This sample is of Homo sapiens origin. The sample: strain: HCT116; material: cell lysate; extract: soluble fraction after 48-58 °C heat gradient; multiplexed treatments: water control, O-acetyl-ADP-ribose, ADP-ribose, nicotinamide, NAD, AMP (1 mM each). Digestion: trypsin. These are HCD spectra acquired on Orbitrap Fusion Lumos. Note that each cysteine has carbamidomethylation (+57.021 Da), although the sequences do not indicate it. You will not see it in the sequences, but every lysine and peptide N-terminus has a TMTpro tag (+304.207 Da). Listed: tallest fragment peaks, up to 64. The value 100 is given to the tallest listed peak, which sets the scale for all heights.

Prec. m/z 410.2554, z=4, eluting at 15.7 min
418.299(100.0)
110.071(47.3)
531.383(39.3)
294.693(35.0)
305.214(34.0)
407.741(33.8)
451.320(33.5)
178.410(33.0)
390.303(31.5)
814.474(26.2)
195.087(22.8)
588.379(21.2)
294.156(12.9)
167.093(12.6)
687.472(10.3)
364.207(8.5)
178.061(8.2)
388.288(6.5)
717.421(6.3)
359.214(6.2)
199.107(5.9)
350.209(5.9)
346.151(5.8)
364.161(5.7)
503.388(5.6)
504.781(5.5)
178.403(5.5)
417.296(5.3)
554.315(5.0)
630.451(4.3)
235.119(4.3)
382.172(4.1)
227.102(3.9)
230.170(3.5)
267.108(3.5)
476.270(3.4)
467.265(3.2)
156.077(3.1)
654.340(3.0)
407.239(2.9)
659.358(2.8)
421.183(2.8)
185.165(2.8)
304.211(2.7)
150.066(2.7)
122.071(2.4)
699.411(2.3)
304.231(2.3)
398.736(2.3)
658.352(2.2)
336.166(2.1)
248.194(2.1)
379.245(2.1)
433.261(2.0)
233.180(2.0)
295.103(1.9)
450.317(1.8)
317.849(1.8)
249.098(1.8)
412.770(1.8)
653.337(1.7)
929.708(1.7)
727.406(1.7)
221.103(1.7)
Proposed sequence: LLVGHPEHK
Match probability: 0.99
Modified residues: only the fixed ones | Chemical formula: C63[13C]14H126N16[15N]4O18 | Calculated mass: 1636.9910 Da | Mass error: +0.9 ppm | Share of listed intensity explained: 82% | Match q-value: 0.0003 | Taxon: Homo sapiens | Precursor neutral mass: 1636.992 Da | Termini: one end was not made by the enzyme
Fragment annotation:
immonium H 110.071
internal GH-CO 167.093
internal GH 195.087
internal PE-CO 199.107
internal PE 227.102
internal HP 235.119
internal EH-H2O 249.098
internal EH 267.108
internal VGH 294.156
y2++ 294.693
whole tag 305.214
y5+++ 317.849
internal HPE-H2O 346.151
y3-H2O++ 350.209
y3++ 359.214
internal HPE 364.161
a1 390.303
y4-H2O++ 398.736
internal LVGH 407.239
y4++ 407.741
b5++ 412.770
b1 418.299
internal GHPE 421.183
y1 451.320
y5-H2O++ 467.265
y5++ 476.270
a2 503.388
y6++ 504.781
b2 531.383
y7++ 554.315
y2 588.379
b3 630.451
b4 687.472
y3-H2O 699.411
y3 717.421
y4 814.474